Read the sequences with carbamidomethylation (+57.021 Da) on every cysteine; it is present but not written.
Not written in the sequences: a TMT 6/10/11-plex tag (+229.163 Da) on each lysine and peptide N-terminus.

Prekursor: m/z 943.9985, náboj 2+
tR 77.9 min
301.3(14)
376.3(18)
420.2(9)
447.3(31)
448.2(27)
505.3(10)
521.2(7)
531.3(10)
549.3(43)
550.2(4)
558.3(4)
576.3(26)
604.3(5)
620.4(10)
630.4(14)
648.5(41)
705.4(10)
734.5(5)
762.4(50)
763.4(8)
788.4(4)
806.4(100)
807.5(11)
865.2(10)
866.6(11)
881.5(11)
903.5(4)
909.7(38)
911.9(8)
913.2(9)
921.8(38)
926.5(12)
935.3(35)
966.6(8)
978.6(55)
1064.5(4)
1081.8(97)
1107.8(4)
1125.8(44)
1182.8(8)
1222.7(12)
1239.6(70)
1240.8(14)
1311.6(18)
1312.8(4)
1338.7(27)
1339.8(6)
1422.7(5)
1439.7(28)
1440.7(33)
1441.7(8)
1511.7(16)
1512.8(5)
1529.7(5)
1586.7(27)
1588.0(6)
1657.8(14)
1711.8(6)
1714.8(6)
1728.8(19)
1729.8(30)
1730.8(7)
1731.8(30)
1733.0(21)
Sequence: AFTVNFGDTEEAK, probability 0.99
Modifications: only the fixed ones
Chemical formula: C79[13C]8H133N17[15N]2O27
Theoretical neutral mass: 1885.9827 Da
Bonds covered: 12 of 12
Source protein: Alpha-1-antitrypsin (SERPINA1, P01009)
Protein positions: 166-178
Taxon: Homo sapiens
Specificity: one end was not made by the enzyme
Ions assigned:
y1	376.3
y2	447.3
y3	576.3
y4	705.4
y5	806.4
y7	978.6
y8	1125.8
y9	1239.6
y10	1338.7
y11	1439.7
y12	1586.7
b1	301.3
b2	448.2
b3	549.3
b4	648.5
b5	762.4
b6	909.7
b7	966.6
b10	1311.6
b11	1440.7
b12	1511.7
y3-H2O	558.3
y5-H2O	788.4
y6-H2O	903.5
b3-H2O	531.3
b4-H2O	630.4
b8-NH3	1064.5
a2	420.2
a3	521.2
a5	734.5
a6	881.5
a4 or y9++	620.4
precursor-H2O++	935.3
b3 13C	550.2
b5 13C	763.4
y5 13C	807.5
y9 13C	1240.8
b10 13C	1312.8
y10 13C	1339.8
b11 13C	1441.7
b12 13C	1512.8

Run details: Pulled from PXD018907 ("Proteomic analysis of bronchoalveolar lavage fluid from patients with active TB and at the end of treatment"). The sample is from Homo sapiens. Sample details: material: bronchoalveolar lavage fluid supernatant; mixed groups: active TB pretreatment and end of treatment in one TMT set; extract: albumin and IgG depleted, C18 StageTip fractionated peptides; fraction: fraction 4. Enzymatic digestion was performed using trypsin. Spectra from Orbitrap Fusion Lumos, fragmentation method CID. MS2 resolution: low (0.5 m/z tolerance).